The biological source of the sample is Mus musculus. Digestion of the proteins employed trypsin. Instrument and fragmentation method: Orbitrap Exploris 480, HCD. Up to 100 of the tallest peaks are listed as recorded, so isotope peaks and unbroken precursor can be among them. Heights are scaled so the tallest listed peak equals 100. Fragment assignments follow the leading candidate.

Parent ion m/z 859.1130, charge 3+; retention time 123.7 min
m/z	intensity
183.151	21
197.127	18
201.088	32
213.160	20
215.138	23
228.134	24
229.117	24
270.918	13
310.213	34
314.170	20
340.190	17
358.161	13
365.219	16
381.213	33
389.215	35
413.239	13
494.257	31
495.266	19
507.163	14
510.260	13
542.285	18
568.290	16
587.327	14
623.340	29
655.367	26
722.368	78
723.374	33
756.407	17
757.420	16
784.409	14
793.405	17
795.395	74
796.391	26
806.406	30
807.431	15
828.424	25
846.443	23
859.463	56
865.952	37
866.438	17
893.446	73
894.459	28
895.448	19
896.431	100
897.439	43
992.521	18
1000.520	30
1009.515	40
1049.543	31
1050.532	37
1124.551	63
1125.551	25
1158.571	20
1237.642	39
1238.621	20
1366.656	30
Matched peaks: 389.215 -> y(5)+; 806.406 -> y(9)+; 893.446 -> y(10)+; 992.521 -> y(11)+; 1049.543 -> y(12)+; 201.088 -> b(2)+; 314.170 -> b(3)+; 413.239 -> b(4)+; 542.285 -> b(5)+; 655.367 -> b(6)+; 895.448 -> y(19)-H2O++; 228.134 -> internal-VAG
What it could be:
1. AELVEIIVETEAQTGVSGFNVAGGGK [90%]
Modified residues: none; Precursor error: -0.2 ppm; Bonds covered: 10 of 25; Organism: Mus musculus; Measured neutral mass: 2574.317 Da; Order not shown by the fragments: A1-E2, I7-T14, G18-V21, A22-K26